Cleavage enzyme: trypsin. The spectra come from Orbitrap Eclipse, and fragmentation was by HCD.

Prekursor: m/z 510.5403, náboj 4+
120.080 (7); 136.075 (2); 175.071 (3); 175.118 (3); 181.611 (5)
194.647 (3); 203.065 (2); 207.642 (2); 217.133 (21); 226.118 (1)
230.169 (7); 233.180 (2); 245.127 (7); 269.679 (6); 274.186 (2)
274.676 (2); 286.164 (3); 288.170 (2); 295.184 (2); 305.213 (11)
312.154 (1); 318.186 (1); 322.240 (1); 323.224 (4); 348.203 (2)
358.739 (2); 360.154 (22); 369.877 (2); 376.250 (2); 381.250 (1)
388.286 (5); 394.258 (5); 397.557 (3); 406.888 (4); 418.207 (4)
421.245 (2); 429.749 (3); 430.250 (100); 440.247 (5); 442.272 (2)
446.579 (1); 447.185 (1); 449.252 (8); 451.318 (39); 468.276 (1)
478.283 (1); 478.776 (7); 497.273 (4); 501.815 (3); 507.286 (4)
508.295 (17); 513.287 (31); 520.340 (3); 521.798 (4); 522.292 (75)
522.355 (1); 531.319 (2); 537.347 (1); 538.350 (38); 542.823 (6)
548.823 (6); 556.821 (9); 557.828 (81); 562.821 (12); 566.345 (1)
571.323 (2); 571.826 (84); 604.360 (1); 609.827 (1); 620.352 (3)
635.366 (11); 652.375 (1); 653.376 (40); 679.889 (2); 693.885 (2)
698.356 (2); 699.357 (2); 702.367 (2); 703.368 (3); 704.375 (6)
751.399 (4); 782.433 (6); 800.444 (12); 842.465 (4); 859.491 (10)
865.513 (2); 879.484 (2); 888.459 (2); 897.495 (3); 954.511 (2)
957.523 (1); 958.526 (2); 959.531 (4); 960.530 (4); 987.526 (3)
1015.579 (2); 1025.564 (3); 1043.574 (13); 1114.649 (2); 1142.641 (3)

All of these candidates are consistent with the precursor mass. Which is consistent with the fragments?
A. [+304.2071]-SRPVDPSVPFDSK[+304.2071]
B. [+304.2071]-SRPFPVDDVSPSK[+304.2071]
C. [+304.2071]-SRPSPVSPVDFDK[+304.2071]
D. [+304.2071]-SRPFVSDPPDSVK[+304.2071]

Selected: A, [+304.2071]-SRPVDPSVPFDSK[+304.2071].

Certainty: near certain, 99%
Fragment assignments:
120.080,F immonium
175.071,internal DS-CO
203.065,internal DS
217.133,internal PF-CO
245.127,internal PF
269.679,y2++
274.676,b2++
305.213,intact tag
312.154,internal PVD
318.186,y3-H2O++
360.154,internal PFD
421.245,b5-H2O++
430.250,b5++
440.247,y5-H2O++
447.185,internal PFDS
449.252,y5++
451.318,y1
478.776,b6++
513.287,b7-H2O++
520.340,y2-H2O
522.292,b7++
531.319,b2-NH3
538.350,y2
562.821,b8-H2O++
571.826,b8++
620.352,b9++
635.366,y3-H2O
653.376,y3
693.885,b10++
751.399,b11++
782.433,y4-H2O
800.444,y4
842.465,b5-NH3
859.491,b5
879.484,y5-H2O
897.495,y5
1015.579,a7
1025.564,b7-H2O
1043.574,b7
1114.649,a8
1142.641,b8